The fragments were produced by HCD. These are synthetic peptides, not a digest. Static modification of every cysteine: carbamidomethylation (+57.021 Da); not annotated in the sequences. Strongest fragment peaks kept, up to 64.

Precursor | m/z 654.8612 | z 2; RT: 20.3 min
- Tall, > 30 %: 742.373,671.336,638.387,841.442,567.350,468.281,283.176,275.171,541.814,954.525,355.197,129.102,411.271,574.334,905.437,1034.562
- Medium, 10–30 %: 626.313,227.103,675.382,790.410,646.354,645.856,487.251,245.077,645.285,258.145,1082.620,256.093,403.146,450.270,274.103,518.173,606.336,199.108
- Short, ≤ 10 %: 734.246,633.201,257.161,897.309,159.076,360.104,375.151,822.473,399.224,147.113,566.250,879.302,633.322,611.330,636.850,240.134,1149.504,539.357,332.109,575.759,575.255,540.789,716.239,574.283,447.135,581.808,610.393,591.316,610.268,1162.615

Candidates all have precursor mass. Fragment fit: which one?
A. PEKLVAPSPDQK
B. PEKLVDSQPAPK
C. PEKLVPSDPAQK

Select A (PEKLVAPSPDQK). Totals of matched b and y ions: 19 for A, 13 for B and 15 for C.

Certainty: very high, 99%
Annotated peaks: y(1)-18 (129.102), y(1) (147.113), a(2) (199.108), b(2) (227.103), y(2)-18 (257.161), y(2)-17 (258.145), y(2) (275.171), b(3) (355.197), b(4)-18 (450.270), b(4) (468.281), y(4) (487.251), a(5) (539.357), y(10)(2+) (541.814), b(5) (567.350), y(5) (574.283), b(11)(2+) (581.808), y(11)(2+) (606.336), a(6) (610.393), b(6) (638.387), p-18(2+) (645.856), p-17(2+) (646.354), y(6) (671.336), y(7) (742.373), b(8) (822.473), y(8) (841.442), y(9) (954.525), y(10) (1082.620), b(11) (1162.615)